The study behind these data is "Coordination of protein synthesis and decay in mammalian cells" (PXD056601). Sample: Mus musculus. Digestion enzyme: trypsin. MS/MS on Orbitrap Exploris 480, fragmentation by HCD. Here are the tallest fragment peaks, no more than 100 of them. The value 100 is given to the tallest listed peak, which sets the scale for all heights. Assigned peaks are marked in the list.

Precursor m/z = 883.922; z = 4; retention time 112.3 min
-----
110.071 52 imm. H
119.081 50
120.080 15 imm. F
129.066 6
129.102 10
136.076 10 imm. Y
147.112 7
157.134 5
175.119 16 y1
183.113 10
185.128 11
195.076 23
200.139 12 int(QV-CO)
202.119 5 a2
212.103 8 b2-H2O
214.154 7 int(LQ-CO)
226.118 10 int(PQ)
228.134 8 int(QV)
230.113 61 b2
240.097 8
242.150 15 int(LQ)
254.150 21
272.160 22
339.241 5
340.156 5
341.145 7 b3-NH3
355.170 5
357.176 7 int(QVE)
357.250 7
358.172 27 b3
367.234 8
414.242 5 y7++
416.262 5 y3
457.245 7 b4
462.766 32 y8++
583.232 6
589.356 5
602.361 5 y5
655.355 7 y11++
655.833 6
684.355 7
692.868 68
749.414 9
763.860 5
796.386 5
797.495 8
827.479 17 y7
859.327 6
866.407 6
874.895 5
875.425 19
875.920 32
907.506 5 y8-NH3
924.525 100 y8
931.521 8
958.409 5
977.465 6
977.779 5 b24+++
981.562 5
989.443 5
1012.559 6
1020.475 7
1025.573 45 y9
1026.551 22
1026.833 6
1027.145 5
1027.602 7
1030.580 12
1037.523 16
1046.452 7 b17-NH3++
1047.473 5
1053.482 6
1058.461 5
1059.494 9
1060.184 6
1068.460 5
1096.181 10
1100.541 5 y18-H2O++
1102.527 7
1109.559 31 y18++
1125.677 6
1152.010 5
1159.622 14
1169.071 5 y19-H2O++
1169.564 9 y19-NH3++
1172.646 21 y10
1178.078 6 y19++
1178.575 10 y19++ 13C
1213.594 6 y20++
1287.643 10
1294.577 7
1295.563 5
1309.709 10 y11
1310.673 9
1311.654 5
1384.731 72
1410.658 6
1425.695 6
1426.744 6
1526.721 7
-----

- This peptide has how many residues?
  The peptide is 29 residues long.

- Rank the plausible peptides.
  {"TQQVEQDMFAHPYQYELDHFTPPQSVLQR": 0.99}